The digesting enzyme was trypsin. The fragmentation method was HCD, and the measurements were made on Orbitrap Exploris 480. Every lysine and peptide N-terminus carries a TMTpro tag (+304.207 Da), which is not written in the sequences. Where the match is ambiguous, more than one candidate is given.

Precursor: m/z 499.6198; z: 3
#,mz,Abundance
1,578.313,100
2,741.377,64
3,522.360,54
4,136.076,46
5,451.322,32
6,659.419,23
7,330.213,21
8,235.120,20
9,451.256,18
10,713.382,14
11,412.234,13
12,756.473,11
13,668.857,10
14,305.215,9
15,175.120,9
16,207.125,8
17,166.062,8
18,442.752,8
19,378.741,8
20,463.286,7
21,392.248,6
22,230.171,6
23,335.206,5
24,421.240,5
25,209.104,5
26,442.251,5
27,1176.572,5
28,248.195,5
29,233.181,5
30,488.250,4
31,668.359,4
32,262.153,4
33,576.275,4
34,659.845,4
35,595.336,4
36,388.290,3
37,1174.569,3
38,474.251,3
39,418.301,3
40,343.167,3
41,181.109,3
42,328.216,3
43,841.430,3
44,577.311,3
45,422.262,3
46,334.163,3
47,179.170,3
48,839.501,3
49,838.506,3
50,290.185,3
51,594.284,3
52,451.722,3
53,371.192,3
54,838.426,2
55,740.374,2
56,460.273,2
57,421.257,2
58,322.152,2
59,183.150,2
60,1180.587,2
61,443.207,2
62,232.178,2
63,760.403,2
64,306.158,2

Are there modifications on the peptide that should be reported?
No, nothing to report.

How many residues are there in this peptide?
The peptide is 8 residues long.

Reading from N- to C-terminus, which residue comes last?
K = lysine.

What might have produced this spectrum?
SADYPHAK
Est. probability: 99%

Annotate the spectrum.
451.322: y1
522.360: y2
659.419: y3
330.213: y3^2
756.473: y4
378.741: y4^2
460.273: y5^2
392.248: b1
463.286: b2
578.313: b3
741.377: b4
838.426: b5
488.250: b6^2
713.382: a4
181.109: internal HA-28
207.125: internal PH-28
209.104: internal HA
235.120: internal PH
306.158: internal PHA
136.076: immonium Y
305.215: whole tag

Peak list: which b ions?
b1, b2, b3, b4, b5 and b6.

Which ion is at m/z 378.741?
The signal at m/z 378.741 is annotated y4^2: the last 4 residues (PHAK), charge 2+.

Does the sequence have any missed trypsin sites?
None were missed.

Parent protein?
Transcription factor HIVEP2 (Hivep2, Q3UHF7), residues 1256 to 1263.